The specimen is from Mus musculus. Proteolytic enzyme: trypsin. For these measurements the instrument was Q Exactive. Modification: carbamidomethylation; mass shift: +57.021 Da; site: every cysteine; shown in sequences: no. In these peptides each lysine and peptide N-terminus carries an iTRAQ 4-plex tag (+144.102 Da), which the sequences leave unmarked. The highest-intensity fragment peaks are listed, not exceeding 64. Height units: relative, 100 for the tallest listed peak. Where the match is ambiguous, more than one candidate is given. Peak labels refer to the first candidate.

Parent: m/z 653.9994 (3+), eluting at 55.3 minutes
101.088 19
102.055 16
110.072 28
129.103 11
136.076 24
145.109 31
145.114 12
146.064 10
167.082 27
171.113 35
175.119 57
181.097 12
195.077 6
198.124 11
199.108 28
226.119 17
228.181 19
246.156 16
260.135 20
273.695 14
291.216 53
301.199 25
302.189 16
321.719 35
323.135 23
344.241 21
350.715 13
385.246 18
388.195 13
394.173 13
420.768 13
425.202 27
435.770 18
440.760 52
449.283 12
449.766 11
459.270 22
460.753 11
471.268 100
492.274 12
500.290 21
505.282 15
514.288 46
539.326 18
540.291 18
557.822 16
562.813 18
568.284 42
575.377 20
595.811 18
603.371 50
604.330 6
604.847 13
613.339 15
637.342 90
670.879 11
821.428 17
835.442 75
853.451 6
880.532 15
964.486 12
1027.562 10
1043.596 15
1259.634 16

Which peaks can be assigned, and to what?
102.055 immonium E | 145.109 whole tag | 171.113 PT-28 internal | 175.119 y1 | 181.097 PT-18 internal | 198.124 PQ-28 internal | 199.108 PT internal | 226.119 PQ internal | 246.156 y2 | 260.135 b1 | 302.189 b3^2 | 344.241 AK internal | 350.715 b4^2 | 425.202 PPTE internal | 440.760 b6-18^2 | 449.766 b6^2 | 471.268 y4 | 505.282 b7-18^2 | 514.288 b7^2 | 540.291 y5-98 | 562.813 b8^2 | 575.377 a3 | 603.371 b3 | 604.330 b9-18^2 | 613.339 b9^2 | 637.342 y6-98 | 835.442 y8-98 | 964.486 y9-98 | 1027.562 b7 | 1259.634 y12-98

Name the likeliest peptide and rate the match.
  DAKPPTEPTPS[Phospho]PQAR - 98%